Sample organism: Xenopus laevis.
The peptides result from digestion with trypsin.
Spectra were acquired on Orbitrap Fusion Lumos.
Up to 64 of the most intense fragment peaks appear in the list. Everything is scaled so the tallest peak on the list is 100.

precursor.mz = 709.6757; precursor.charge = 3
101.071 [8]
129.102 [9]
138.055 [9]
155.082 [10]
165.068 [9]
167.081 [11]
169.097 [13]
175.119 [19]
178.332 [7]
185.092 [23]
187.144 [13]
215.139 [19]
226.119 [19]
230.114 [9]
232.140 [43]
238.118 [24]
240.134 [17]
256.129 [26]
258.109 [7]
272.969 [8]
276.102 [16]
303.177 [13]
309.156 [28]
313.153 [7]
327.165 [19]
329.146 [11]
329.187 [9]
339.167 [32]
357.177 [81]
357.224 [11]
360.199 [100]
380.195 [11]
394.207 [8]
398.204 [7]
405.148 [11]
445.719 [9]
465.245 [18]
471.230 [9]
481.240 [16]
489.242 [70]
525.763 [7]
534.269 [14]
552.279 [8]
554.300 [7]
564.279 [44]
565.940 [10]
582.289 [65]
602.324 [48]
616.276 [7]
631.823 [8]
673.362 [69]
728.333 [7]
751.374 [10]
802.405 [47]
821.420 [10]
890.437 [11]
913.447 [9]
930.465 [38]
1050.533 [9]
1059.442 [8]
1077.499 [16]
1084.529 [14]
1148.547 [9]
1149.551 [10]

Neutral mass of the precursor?
2126.005 Da, obtained as 3 × (m/z − 1.00728).

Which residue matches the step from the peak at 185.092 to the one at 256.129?
The spacing of 71.037 matches alanine (A), whose residue mass is 71.037.

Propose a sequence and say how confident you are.
#1 PSATPGAPAASAAM[+15.9949]QEALEGAGR - high, 99%

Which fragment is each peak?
{"101.071": "immonium Q", "155.082": "internal PG", "167.081": "b2-H2O", "169.097": "internal AP", "175.119": "y1", "185.092": "b2", "226.119": "internal PGA", "230.114": "internal AAS", "232.140": "y2", "238.118": "b3-H2O", "240.134": "internal APA", "256.129": "b3", "258.109": "internal QE", "276.102": "internal M[+15.9949]Q", "303.177": "y3", "327.165": "internal ATPG", "329.146": "internal QEA", "339.167": "b4-H2O", "357.177": "b4", "360.199": "y4", "394.207": "internal PGAPA", "398.204": "internal PAASA", "465.245": "internal PGAPAA", "471.230": "y5-H2O", "489.242": "y5", "564.279": "b7-H2O", "582.289": "b7", "602.324": "y6", "673.362": "y7", "802.405": "y8", "821.420": "b10", "890.437": "b11-H2O", "930.465": "y9", "1077.499": "y10", "1148.547": "y11", "1149.551": "y11 iso1"}

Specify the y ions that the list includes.
y1, y2, y3, y4, y5, y6, y7, y8, y9, y10 and y11.

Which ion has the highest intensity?
The ion observed at m/z 360.199 is y4. It represents the last 4 residues (GAGR), charge 1+.